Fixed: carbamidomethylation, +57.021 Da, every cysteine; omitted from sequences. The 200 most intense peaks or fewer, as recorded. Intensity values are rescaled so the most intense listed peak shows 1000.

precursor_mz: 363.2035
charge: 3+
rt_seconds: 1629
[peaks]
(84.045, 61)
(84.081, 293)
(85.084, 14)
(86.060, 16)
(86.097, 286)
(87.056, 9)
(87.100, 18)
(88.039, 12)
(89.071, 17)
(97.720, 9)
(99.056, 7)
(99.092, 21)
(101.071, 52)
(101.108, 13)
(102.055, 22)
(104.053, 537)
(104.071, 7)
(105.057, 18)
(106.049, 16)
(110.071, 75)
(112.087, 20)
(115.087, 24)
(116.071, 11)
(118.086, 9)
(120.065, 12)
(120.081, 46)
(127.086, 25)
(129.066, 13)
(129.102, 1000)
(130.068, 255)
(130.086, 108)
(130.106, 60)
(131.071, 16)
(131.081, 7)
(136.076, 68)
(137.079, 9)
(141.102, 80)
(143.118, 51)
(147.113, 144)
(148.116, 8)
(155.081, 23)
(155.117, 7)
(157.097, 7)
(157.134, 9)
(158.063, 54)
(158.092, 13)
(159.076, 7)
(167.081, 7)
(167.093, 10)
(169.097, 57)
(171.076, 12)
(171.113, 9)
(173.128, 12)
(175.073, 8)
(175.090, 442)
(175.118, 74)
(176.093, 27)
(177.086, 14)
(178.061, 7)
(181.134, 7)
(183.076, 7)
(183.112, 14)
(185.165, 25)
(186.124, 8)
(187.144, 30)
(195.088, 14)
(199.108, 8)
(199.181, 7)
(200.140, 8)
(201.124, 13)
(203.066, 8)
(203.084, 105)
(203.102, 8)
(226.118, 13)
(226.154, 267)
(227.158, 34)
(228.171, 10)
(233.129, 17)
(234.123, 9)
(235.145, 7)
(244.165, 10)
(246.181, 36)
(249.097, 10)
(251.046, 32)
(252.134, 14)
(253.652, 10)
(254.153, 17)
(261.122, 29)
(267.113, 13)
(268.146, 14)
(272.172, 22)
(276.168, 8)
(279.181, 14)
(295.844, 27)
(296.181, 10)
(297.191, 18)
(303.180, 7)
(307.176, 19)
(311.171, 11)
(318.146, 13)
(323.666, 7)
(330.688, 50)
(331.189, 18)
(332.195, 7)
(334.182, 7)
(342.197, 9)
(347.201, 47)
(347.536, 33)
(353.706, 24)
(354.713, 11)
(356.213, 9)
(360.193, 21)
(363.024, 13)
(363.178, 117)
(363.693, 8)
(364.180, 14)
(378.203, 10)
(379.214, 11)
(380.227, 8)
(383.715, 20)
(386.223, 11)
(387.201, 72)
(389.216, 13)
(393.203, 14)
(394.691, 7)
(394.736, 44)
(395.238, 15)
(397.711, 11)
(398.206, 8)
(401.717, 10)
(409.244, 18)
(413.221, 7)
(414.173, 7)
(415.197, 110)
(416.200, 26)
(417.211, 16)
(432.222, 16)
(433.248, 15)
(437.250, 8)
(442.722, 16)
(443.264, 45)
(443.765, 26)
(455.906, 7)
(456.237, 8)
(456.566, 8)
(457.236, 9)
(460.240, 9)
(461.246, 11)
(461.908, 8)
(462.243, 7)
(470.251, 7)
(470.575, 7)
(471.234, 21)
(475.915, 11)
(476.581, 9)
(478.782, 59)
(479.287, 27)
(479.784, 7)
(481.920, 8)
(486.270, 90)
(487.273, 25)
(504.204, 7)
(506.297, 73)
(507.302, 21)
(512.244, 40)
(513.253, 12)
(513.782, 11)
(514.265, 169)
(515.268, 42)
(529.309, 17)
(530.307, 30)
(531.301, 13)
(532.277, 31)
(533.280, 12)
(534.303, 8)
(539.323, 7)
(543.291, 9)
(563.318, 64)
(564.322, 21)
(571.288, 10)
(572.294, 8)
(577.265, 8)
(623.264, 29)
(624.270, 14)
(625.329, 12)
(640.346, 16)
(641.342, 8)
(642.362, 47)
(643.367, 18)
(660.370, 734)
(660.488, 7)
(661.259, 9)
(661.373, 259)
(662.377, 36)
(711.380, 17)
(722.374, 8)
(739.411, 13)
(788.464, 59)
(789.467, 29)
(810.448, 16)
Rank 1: MAPKPGPYVK
Estimated confidence: 0.99
Other contenders: -
Modified residues: none; Calculated monoisotopic mass: 1086.5896 Da; Mass error: -0.8 ppm; Intensity explained: 59%; Bond coverage: 9 of 9; From protein: Adenylyl cyclase-associated protein 1 (CAP1, Q01518); Residues: 146-155; Taxon: Homo sapiens; Specificity: one end was not made by the enzyme; Order taken from the database: none
Interpreted peaks: 147.113 (y1+); 246.181 (y2+); 409.244 (y3+); 506.297 (y4+); 253.652 (y4++); 563.318 (y5+); 660.370 (y6+); 330.688 (y6++); 788.464 (y7+); 394.736 (y7++); 443.264 (y8++); 295.844 (y8+++); 478.782 (y9++); 203.084 (b2+); 129.102 (y1-H2O+); 130.086 (y1-NH3+); 228.171 (y2-H2O+); 386.223 (y7-NH3++); 175.090 (a2+); 252.134 (internal PGP); 297.191 (internal APK); 318.146 (internal GPY); 360.193 (internal PYV); 380.227 (internal PKPG); 415.197 (internal PGPY); 417.211 (internal GPYV); 514.265 (internal PGPYV); 640.346 (internal PKPGPY); 84.081 (Imm-K-NH3); 101.108 (Imm-K); 104.053 (Imm-M); 136.076 (Imm-Y); 85.084 (Imm-K-NH3 iso1); 105.057 (Imm-M iso1); 130.106 (y1-H2O+ iso1); 137.079 (Imm-Y iso1); 148.116 (y1+ iso1); 176.093 (a2+ iso1); 296.181 (y8+++ iso1); 331.189 (y6++ iso1); 395.238 (y7++ iso1); 416.200 (internal PGPY iso1); 443.765 (y8++ iso1); 479.287 (y9++ iso1); 479.784 (y9++ iso2); 507.302 (y4+ iso1); 515.268 (internal PGPYV iso1); 564.322 (y5+ iso1); 661.373 (y6+ iso1); 662.377 (y6+ iso2); 789.467 (y7+ iso1)

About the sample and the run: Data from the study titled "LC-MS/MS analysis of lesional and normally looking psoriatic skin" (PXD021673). Sample from Homo sapiens. Sample details: material: healthy skin; clinical group: healthy volunteer. The proteins were cleaved with trypsin. The measurements used Q Exactive as the mass spectrometer and HCD for fragmentation.